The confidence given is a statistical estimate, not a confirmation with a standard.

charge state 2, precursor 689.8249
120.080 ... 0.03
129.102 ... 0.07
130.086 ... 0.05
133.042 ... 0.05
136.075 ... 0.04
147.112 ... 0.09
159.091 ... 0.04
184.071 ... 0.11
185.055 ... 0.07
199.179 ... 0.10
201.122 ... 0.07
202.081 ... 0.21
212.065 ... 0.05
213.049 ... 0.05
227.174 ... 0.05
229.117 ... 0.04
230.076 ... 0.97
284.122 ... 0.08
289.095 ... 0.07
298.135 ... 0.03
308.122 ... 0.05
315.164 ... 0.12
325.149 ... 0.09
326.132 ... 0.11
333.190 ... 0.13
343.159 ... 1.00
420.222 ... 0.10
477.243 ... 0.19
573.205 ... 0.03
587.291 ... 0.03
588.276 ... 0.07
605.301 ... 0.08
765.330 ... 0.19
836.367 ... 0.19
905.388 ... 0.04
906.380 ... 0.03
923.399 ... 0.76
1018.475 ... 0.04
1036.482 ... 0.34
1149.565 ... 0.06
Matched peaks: y1 +K = 147.112; y2 +W = 333.190; y3 +S = 420.222; y4 +G = 477.243; y5 +Q = 605.301; y6 +C(+57.02) = 765.330; y7 +A = 836.367; y8 +S = 923.399; y9 +L = 1036.482; y10 +L = 1149.565; b2 +ND = 230.076; b3 +L = 343.159; y1-18 = 129.102; y1-17 = 130.086; y5-18 = 587.291; y5-17 = 588.276; y8-18 = 905.388; y8-17 = 906.380; y9-18 = 1018.475; b2-18 = 212.065; b2-17 = 213.049; b3-18 = 325.149; b3-17 = 326.132; a2 = 202.081; a3 = 315.164; LL-28 internal = 199.179; LS internal = 201.122; LL internal = 227.174; DL internal = 229.117; C(+57.02)Q internal = 289.095; immonium C(cam) = 133.042; immonium W = 159.091
Peptide: NDLLSAC(+57.02)QGSWK - high
Modified residues: carbamidomethylation on C7 | Molecular formula: C58H91N17O20S | Intensity explained: 92% | Bond coverage: 10 of 11 | From protein: Uncharacterized protein (PTTT1_LOCUS11382, A0A8J9S2M5) | Protein positions: 76-87 | Species: Phaeodactylum tricornutum

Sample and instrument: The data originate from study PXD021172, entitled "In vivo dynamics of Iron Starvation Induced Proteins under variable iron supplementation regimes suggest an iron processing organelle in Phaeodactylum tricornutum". This sample is of Phaeodactylum tricornutum origin. Enzymatic digestion was performed using trypsin. MS/MS acquired on Q Exactive Plus.